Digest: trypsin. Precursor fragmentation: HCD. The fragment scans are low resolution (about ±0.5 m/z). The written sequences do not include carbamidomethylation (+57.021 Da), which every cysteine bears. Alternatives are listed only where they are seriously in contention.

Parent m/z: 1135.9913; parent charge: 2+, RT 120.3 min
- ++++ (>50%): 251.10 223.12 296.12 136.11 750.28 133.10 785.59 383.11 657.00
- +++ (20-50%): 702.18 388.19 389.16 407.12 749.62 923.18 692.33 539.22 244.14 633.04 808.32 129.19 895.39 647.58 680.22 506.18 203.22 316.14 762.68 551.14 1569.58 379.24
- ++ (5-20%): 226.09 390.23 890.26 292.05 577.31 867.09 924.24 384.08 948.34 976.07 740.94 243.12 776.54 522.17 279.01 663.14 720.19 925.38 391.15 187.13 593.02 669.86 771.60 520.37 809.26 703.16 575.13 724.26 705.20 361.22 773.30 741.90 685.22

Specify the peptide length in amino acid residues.
Residues: 20.

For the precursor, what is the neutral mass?
Using (m/z − 1.00728) × 2, the mass is 2269.968 Da.

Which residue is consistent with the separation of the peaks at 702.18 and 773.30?
Subtraction gives 71.12, which matches the residue mass of alanine (A) (71.04).

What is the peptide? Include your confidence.
DSGQYEKDFLEADAYGVSYN
Probability correct: 0.99
Could also be: n/a

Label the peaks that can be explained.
{"133.10": "y1", "136.11": "imm Y", "279.01": "y2-NH3", "296.12": "y2", "383.11": "y3", "384.08": "y3 iso1", "388.19": "b4", "522.17": "y5-NH3", "539.22": "y5", "551.14": "b5", "657.00": "b11^2+", "663.14": "b6-NH3", "680.22": "b6", "685.22": "y6-NH3", "692.33": "b12^2+", "702.18": "y6", "703.16": "y6 iso1", "750.28": "b13^2+", "773.30": "y7", "785.59": "b14^2+", "808.32": "b7", "809.26": "b7 iso1", "867.09": "b15^2+", "895.39": "a8", "923.18": "b8", "924.24": "b8 iso1", "1569.58": "b14"}

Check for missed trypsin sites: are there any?
1, on the C-terminal side of K7.

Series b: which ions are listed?
b4, b5, b6, b7, b8, b11, b12, b13, b14 and b15.

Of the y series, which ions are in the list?
y1, y2, y3, y5, y6 and y7.